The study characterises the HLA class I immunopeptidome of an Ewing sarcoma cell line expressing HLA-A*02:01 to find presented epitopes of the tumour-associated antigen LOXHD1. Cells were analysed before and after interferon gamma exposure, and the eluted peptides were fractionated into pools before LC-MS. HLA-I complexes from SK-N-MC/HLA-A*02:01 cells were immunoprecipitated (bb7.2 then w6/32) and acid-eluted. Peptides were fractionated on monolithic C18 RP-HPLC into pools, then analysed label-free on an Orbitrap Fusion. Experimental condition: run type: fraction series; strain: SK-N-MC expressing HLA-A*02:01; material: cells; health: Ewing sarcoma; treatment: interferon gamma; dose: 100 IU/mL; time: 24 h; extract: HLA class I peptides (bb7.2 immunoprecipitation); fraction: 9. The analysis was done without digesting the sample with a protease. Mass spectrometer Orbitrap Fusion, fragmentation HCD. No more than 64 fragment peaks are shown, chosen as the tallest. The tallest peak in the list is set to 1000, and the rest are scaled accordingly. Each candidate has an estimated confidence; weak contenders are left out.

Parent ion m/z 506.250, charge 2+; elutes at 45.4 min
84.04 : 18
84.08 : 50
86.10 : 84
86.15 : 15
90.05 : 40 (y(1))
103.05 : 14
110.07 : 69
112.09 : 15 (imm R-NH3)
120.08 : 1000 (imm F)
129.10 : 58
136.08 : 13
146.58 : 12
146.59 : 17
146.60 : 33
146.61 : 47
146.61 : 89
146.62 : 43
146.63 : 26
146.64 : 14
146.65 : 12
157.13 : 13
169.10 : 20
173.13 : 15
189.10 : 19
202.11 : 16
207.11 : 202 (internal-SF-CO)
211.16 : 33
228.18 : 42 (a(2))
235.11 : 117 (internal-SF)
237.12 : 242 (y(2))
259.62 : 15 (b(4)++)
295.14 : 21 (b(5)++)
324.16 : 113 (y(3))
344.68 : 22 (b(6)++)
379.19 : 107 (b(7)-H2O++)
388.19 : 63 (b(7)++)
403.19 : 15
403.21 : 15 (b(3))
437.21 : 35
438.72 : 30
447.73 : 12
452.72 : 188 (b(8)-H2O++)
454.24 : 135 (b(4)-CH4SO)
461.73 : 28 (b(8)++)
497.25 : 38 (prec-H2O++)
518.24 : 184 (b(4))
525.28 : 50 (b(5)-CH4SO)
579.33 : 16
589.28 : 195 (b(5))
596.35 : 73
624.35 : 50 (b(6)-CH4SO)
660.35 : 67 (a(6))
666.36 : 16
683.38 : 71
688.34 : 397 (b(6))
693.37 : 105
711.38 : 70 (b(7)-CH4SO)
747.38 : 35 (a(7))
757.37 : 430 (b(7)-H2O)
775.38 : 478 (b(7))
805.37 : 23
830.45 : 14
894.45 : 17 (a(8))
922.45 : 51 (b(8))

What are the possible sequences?
RVM[+15.9949]DAVSFA, probability 99%

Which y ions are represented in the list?
y1, y2 and y3.